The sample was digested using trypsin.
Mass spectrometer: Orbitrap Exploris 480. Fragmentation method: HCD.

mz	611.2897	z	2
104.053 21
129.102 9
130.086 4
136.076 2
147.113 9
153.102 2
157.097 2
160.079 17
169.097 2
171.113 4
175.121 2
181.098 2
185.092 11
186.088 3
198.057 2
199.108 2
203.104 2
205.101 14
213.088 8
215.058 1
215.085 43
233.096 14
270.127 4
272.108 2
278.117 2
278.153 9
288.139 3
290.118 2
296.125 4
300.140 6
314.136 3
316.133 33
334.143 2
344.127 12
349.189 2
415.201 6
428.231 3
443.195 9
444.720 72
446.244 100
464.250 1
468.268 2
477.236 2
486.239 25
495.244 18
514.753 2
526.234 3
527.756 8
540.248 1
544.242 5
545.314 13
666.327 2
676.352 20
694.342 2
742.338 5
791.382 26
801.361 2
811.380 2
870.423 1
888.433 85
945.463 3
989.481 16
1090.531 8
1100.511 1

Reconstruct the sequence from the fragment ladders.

For precursor m/z 611.2897 and charge 2+: neutral mass 1220.565 Da.

y-ion ladder, read starting at the C-terminus, from H2O plus a proton (19.018):
y1 147.113: +128.095 = K
y2 278.153: +131.040 = M
y3 349.189: +71.036 = A
y4 446.244: +97.055 = P
y5 545.314: +99.070 = V
y6 676.352: +131.038 = M
y7 791.382: +115.030 = D
y8 888.433: +97.051 = P
y9 989.481: +101.048 = T
y10 1090.531: +101.050 = T
Delta mass, final y ion to intact peptide (MH+): 131.04 = M

We read the b series from the N-terminus, starting from a proton (1.007):
b2 233.096: +232.089 = possibly M + T (order not shown)
b3 334.143: +101.047 = T

The assignment is MTTPDMVPAMK, and calculation gives its mass as 1220.560 Da.

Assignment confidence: confident
Assigned peaks:
y1: 147.113
y2: 278.153
y3: 349.189
y4: 446.244
y5: 545.314
y6: 676.352
y7: 791.382
y8: 888.433
y8++: 444.720
y9: 989.481
y9++: 495.244
y10: 1090.531
b2: 233.096
b3: 334.143
y1-H2O: 129.102
y1-NH3: 130.086
y4-H2O: 428.231
y8-H2O: 870.423
y9-H2O++: 486.239
b2-H2O: 215.085
b3-H2O: 316.133
a2: 205.101
int PA: 169.097
int TP-CO: 171.113
int TP-H2O: 181.098
int PD-CO: 185.092
int TP: 199.108
int TT: 203.104
int PD: 213.088
int TPD-H2O: 296.125
int PAM: 300.140
int TPD: 314.136
int PDM: 344.127
int PDMV: 443.195
int PDMVP: 540.248
imm. M: 104.053